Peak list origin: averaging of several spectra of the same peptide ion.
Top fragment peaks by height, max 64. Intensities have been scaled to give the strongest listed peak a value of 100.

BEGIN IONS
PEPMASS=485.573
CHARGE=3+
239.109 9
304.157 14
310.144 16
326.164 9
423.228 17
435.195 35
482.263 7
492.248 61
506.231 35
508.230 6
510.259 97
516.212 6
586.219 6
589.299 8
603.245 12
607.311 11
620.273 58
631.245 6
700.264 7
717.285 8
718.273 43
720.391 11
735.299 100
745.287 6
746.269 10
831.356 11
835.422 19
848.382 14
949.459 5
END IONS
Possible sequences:
#1 THALSPLDNAMER: 0.99
Modified residues: none
Share of listed intensity explained: 93%
Bonds covered: 10 of 12
Residues whose order the peaks leave open: T1-H2, E12-R13
Assignments: {"239.109": "b2", "304.157": "y2", "310.144": "b3", "326.164": "internal-PLD", "423.228": "b4", "435.195": "y3", "482.263": "a5", "492.248": "b5-H2O", "506.231": "y4", "510.259": "b5", "589.299": "b6-H2O", "603.245": "y5-NH3", "607.311": "b6", "620.273": "y5", "717.285": "y6-H2O", "718.273": "y6-NH3", "720.391": "b7", "735.299": "y6", "831.356": "y7-NH3", "835.422": "b8", "848.382": "y7", "949.459": "b9"}

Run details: Sample: Zea mays. Fragmentation used: CID.